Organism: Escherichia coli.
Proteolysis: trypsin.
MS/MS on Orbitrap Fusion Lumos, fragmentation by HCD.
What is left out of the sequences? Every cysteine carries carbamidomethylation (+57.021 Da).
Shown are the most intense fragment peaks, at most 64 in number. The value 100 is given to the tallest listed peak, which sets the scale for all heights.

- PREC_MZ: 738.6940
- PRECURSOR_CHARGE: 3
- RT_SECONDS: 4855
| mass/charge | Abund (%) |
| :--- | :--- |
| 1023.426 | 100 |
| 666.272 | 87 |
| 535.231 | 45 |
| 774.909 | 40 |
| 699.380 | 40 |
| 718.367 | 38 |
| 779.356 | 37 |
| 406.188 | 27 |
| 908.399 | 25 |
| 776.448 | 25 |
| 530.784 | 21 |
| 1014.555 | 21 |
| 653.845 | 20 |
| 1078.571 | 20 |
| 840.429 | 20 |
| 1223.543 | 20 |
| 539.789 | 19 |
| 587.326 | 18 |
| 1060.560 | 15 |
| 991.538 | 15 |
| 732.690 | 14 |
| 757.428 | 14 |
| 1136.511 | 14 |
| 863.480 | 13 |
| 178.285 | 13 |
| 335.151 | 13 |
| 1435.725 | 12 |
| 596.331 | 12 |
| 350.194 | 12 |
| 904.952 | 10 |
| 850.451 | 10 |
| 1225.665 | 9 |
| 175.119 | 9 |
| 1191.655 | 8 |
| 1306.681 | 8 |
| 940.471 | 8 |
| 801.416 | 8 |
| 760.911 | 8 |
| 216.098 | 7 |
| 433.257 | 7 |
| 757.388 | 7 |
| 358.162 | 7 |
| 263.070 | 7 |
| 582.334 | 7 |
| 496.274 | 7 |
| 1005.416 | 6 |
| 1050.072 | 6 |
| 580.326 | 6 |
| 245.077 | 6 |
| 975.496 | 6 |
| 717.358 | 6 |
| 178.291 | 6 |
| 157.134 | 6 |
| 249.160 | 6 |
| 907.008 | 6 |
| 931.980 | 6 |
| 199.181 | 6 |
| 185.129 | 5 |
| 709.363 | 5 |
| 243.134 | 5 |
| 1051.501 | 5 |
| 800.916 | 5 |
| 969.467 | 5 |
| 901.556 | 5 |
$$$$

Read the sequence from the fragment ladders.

With m/z 738.6940 and charge 3+, the precursor has a neutral mass of 2213.060 Da.

y ladder from the C-terminus, baseline water + proton = 19.018:
y1 175.119: +156.101 = R
y2 335.151: +160.032 = C(+57.02)
y3 406.188: +71.037 = A
y4 535.231: +129.043 = E
y5 666.272: +131.041 = M
y6 779.356: +113.084 = L/I
y7 908.399: +129.043 = E
y8 1023.426: +115.027 = D
y9 1136.511: +113.085 = L/I
y10 1223.543: +87.032 = S
MH+ - last y ion: 990.52 = a stretch of undetermined residues

Reading the b ions from the N-terminus, with a proton (1.007) as the start:
b ion 433.257: +432.250 = a stretch of undetermined residues
b ion 580.326: +147.069 = F
b ion 776.448: +196.122 = maybe P + V; order not shown
b ion 863.480: +87.032 = S
b ion 991.538: +128.058 = Q
b ion 1078.571: +87.033 = S
b ion 1191.655: +113.084 = L/I
b ion 1306.681: +115.026 = D
b ion 1435.725: +129.044 = E

Reading, N- to C-terminus: {432.250}F{196.122}SQSLDELMEACR (unresolved stretches are given as masses). Mass does not tell L from I, so L stands for either.

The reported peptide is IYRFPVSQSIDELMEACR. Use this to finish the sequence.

- IYR: calculated 432.249, observed 432.250
- PV: calculated 196.121, observed 196.122
Whole peptide: calculated 2213.061 Da, measured 2213.060.

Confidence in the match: very strong
What each peak is: 175.119: y1 | 216.098: int. SQ | 243.134: int. EL | 245.077: int. DE | 249.160: a2 | 335.151: y2 | 358.162: int. IDE | 406.188: y3 | 433.257: b3 | 496.274: b8^2+ | 530.784: b9-18^2+ | 535.231: y4 | 539.789: b9^2+ | 580.326: b4 | 587.326: b10-18^2+ | 596.331: b10^2+ | 653.845: b11^2+ | 666.272: y5 | 709.363: b12-18^2+ | 718.367: b12^2+ | 732.690: p-18^3+ | 774.909: b13^2+ | 776.448: b6 | 779.356: y6 | 840.429: b14^2+ | 863.480: b7 | 904.952: b15^2+ | 908.399: y7 | 940.471: b16^2+ | 969.467: y16^2+ | 991.538: b8 | 1005.416: y8-18 | 1023.426: y8 | 1060.560: b9-18 | 1078.571: b9 | 1136.511: y9 | 1191.655: b10 | 1223.543: y10 | 1306.681: b11 | 1435.725: b12